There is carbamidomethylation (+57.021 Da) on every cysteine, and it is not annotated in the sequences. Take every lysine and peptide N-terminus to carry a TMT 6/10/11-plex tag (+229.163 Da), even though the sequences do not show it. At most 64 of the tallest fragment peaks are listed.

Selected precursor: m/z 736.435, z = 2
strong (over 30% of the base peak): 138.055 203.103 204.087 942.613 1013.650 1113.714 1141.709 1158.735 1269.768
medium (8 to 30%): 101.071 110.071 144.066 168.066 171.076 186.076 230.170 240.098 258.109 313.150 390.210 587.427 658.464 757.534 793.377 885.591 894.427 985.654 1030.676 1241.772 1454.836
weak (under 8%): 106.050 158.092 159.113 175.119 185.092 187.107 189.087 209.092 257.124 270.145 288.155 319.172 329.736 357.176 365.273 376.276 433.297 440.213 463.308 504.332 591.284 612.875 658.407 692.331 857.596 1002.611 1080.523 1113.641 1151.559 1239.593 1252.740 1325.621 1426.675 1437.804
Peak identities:
- 106.050: y1
- 203.103: y2
- 587.427: b1
- 658.464: b2
- 757.534: b3
- 885.591: b4
- 942.613: b5
- 1013.650: b6
- 1141.709: b7
- 1269.768: b8
- 185.092: y2-H2O
- 313.150: y3-H2O
- 1252.740: b8-NH3
- 857.596: a4
- 985.654: a6
- 1113.714: a7
- 1241.772: a8
- 257.124: int(QQ)
- 101.071: imm(Q)
- 230.170: tag ion
Best match: KAVQGAQQPS, firm
Modifications: only the fixed ones
Backbone bonds with an ion: 9 of 9
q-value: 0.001
Organism: Homo sapiens
Termini: one end was not made by the enzyme

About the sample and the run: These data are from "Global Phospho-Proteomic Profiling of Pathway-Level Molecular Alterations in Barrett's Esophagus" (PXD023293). The analysed material came from Homo sapiens. Digestion of the proteins employed trypsin. The measurements were made on Q Exactive HF-X. Fragments with a clear isotope pattern were recalculated as singly charged ions.